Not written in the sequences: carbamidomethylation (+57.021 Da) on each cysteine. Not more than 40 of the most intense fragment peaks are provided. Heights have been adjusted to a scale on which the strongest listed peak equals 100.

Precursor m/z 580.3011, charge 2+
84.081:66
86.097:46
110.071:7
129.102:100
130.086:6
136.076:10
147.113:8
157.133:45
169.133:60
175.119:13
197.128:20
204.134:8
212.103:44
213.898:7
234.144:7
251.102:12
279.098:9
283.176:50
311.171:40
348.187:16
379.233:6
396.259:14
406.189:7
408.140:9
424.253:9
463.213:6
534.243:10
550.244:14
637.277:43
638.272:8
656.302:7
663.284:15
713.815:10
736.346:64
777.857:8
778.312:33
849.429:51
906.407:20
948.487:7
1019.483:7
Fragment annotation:
- y1-H2O, 129.102
- immonium K-NH3, 84.081
- y7, 736.346
- y8, 849.429
- a4, 283.176
- immonium L/I, 86.097
- b3, 212.103
- y6, 637.277
- b4, 311.171
- y3, 348.187
- a5, 396.259
- y5, 550.244
- b5, 424.253
- y1, 147.113
- y2, 234.144
- y4, 463.213
- y1-NH3, 130.086
Proposed peptides:
- GGPVIVSSDNSK (prob. 0.99)
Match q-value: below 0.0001; Neutral mass: 1158.588 Da; Order taken from the database: G1-P3

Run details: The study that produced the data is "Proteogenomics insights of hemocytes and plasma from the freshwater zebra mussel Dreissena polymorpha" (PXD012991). Organism(s): Dreissena polymorpha. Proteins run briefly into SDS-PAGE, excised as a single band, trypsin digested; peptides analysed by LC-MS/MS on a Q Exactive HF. The enzyme used for digestion was trypsin.